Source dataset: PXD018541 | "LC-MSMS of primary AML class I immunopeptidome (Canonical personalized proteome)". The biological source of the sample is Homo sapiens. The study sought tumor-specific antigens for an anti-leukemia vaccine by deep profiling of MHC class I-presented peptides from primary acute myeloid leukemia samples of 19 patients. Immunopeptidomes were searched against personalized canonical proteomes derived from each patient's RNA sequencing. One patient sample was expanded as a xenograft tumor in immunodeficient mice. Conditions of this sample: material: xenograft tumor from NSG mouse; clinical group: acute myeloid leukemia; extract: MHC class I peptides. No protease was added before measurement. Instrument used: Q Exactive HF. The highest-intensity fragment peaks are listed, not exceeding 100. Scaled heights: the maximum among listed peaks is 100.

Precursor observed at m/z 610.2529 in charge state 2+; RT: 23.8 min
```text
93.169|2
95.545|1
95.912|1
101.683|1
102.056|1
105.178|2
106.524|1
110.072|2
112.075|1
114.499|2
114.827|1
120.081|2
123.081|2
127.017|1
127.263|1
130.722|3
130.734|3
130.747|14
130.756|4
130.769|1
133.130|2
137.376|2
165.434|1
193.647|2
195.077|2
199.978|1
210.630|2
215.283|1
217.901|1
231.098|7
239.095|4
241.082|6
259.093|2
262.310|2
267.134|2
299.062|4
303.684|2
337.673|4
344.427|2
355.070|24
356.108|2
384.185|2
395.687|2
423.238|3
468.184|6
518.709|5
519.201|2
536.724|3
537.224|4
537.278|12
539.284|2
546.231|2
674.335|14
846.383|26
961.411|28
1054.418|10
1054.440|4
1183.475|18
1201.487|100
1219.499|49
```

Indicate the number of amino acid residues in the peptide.
The peptide has 10 residues.

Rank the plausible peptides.
EEDGDHNRTF
P(correct): 0.99
Alternatives: none found

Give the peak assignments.
267.134 (y2), 423.238 (y3), 537.278 (y4), 674.335 (y5), 337.673 (y5^2), 846.383 (y7), 961.411 (y8), 259.093 (b2), 1054.418 (b9), 536.724 (y9-H2O^2), 537.224 (y9-NH3^2), 241.082 (b2-H2O), 356.108 (b3-H2O), 468.184 (b8-H2O^2), 518.709 (b9-H2O^2), 519.201 (b9-NH3^2), 102.056 (a1), 231.098 (a2), 1219.499 (parent), 110.072 (immonium H), 120.081 (immonium F)

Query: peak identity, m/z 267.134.
At m/z 267.134: y2, corresponding to the last 2 residues (TF), charge 1+.